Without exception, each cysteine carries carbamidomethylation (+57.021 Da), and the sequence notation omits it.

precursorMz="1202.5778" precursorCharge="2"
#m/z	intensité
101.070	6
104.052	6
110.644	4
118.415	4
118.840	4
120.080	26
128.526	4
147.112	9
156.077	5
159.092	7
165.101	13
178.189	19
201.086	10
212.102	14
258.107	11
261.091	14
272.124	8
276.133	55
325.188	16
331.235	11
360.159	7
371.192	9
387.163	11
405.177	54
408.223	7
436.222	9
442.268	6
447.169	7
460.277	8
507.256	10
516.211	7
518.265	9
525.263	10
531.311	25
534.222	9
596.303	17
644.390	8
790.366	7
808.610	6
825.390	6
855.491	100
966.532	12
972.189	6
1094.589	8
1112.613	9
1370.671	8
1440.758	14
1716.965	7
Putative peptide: FQELMEWAEEQQPNIAEALK (99%)
Modified residues: none | Elemental formula: C107H162N26O35S | Error: -0.3 ppm | Intensity explained: 77% | Cleavages seen: 10 of 19 | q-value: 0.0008 | Precursor neutral mass: 2403.141 Da | Order taken from the database: F1-Q2, M5-W7, A8-Q12, P13-N14, A18-L19
Interpreted peaks: 101.070 immonium Q, 104.052 immonium M, 120.080 immonium F, 147.112 y(1), 159.092 immonium W, 201.086 int. AE, 212.102 int. PN, 258.107 int. QE, 261.091 int. ME, 272.124 int. AEA, 276.133 b(2), 325.188 int. PNI, 331.235 y(3), 371.192 int. QEL, 387.163 b(3)-H2O, 405.177 b(3), 442.268 y(4)-H2O, 447.169 int. MEW, 460.277 y(4), 516.211 int. EWAE, 518.265 b(4), 525.263 int. PNIAE, 531.311 y(5), 596.303 int. PNIAEA, 644.390 y(6), 855.491 y(8), 966.532 y(9)-NH3, 1094.589 y(10)-NH3, 1440.758 y(13)

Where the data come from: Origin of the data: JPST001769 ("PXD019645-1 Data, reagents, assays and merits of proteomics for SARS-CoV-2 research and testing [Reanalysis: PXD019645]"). Cleaved with trypsin. Data acquired on Orbitrap Fusion Lumos.